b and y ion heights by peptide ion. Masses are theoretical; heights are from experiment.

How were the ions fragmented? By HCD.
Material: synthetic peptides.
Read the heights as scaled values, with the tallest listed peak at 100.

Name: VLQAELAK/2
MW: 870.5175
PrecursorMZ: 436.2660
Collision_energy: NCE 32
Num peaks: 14
147.1128 37 y1+
213.1598 49 b2+
218.1499 58 y2+
266.1605 2 y5++
330.1898 3 y6++
331.2340 52 y3+
341.2183 7 b3+
386.7318 7 y7++
412.2554 1 b4+
460.2766 27 y4+
531.3137 94 y5+
541.2980 1 b5+
659.3723 100 y6+
772.4564 43 y7+

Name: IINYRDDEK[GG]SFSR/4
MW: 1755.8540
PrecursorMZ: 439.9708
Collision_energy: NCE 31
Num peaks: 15
175.1190 10 y1+
227.1754 9 b2+
262.1510 20 y2+
369.6983 5 y5++
409.2194 39 y3+
434.2196 4 y6++
472.8883 14 y10+++
496.2514 100 y4+
548.5972 5 y12+++
549.2465 4 y8++
627.2971 10 y9++
708.8287 56 y10++
765.8502 62 y11++
867.4319 2 y6+
890.4366 1 b7+

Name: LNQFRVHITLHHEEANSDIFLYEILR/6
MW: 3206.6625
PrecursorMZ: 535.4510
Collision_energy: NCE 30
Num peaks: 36
175.1190 23 y1+
201.1472 1 y3++
228.1343 5 b2+
288.2030 27 y2+
347.2001 7 y5++
401.2871 51 y3+
448.2485 11 b7++
503.2613 7 b4+
504.7905 6 b8++
530.3297 66 y4+
542.6268 7 b13+++
555.3143 6 b9++
585.6411 19 b14+++
609.3201 23 b15+++
647.3344 33 b16+++
659.3624 2 b5+
676.3450 10 b17+++
680.3859 7 b11++
693.3930 100 y5+
714.6874 84 b18+++
748.9153 6 b12++
752.3820 2 b19+++
758.4308 4 b6+
806.4771 34 y6+
813.4366 6 b13++
877.9579 9 b14++
895.4897 6 b7+
913.4764 10 b15++
953.5455 8 y7+
970.4979 7 b16++
1008.5737 3 b8+
1071.5273 47 b18++
1128.0695 8 b19++
1201.6036 1 b20++
1222.7054 3 b10+
1359.7644 3 b11+

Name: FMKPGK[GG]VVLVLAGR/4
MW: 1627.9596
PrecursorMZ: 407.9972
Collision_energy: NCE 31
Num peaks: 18
152.0924 1 y3++
175.1190 17 y1+
208.6344 8 y4++
232.1404 21 y2+
279.1162 9 b2+
303.1775 100 y3+
402.2153 1 b6++
407.2112 2 b3+
416.2616 100 y4+
451.7495 5 b7++
501.2837 6 b8++
515.3300 20 y5+
557.8257 4 b9++
628.4141 3 y6+
803.4233 4 b6+
902.4917 9 b7+
1001.5601 7 b8+
1114.6442 3 b9+

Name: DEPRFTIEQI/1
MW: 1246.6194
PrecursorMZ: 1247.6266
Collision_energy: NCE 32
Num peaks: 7
260.1605 2 y2+
498.2307 4 b4+
645.2991 2 b5+
988.4734 8 b8+
1003.5571 100 y8+
1116.5320 3 b9+
1132.5997 36 y9+